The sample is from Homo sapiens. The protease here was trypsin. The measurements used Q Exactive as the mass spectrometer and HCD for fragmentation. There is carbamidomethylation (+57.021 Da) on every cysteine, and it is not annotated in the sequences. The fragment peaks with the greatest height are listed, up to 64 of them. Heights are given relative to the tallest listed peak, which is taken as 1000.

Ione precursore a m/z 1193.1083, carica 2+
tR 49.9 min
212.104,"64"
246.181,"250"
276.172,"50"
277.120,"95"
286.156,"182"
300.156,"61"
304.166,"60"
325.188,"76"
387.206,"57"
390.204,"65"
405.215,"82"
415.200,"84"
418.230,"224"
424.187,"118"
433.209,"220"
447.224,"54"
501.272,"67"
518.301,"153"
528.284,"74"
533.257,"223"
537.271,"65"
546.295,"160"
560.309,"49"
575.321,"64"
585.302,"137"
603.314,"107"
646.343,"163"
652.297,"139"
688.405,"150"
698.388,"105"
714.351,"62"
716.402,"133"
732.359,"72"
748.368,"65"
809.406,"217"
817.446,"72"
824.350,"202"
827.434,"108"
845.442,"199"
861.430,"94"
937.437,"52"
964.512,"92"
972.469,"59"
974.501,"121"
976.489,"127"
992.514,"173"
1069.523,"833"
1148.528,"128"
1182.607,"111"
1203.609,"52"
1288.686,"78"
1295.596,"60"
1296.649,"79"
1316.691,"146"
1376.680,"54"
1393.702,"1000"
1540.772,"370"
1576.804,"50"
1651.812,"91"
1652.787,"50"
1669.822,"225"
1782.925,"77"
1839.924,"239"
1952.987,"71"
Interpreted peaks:
internal PN	212.104
y2	246.181
a2	276.172
internal FE	277.120
b2-H2O	286.156
internal ELG	300.156
b2	304.166
internal PNL	325.188
internal FEL	390.204
a3	405.215
b3-H2O	415.200
y4	418.230
internal PYY	424.187
b3	433.209
internal FELG	447.224
a4	518.301
b4-H2O	528.284
y5	533.257
internal LPYY	537.271
b4	546.295
a5	575.321
b5-H2O	585.302
b5	603.314
y6	646.343
internal PYYID	652.297
a6	688.405
b6-H2O	698.388
b6	716.402
internal PNLPYY	748.368
y7	809.406
a7	817.446
b7-H2O	827.434
b7	845.442
b14-H2O 2+	861.430
a8	964.512
y8	972.469
b8-H2O	974.501
b8	992.514
y9	1069.523
y10	1182.607
b10	1203.609
y11	1296.649
b11	1316.691
y12-NH3	1376.680
y12	1393.702
y13	1540.772
b13	1576.804
y14-H2O	1651.812
y14-NH3	1652.787
y14	1669.822
y16	1839.924
Top candidate: (fo)-KFELGLEFPNLPYYIDGDVK
Probability correct: 0.90
Other contenders: none
Mass error: +3.4 ppm
Organism: Schistosoma japonicum
Measured neutral mass: 2384.202 Da
Order not fixed by the main ion series: K1-F2, G17-D18, V19-K20